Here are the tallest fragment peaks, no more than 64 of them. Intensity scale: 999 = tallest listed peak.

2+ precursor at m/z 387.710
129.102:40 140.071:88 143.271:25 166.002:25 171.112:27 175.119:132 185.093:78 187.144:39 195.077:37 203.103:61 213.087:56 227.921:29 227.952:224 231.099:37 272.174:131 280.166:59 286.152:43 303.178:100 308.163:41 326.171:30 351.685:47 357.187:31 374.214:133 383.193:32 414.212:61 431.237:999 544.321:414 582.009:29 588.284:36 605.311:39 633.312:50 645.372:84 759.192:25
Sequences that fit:
- ETLGAQR (prob. 99%)
Modifications: none
Molecular formula: C31H55N11O12
Matched intensity: 68%
Cleavages seen: 6 of 6
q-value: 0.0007
Stretches of unproven order: none
What each peak is:
175.12  y1
303.18  y2
374.21  y3
431.24  y4
544.32  y5
645.37  y6
231.10  b2
286.15  y2-NH3
357.19  y3-NH3
414.21  y4-NH3
213.09  b2-H2O
326.17  b3-H2O
383.19  b4-H2O
203.10  a2
171.11  int(LG)

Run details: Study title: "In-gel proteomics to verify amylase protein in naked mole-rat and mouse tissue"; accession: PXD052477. The study's record names Mus musculus and Heterocephalus glaber. The digesting enzyme was trypsin. Recorded with HCD fragmentation (instrument: Orbitrap Exploris 480).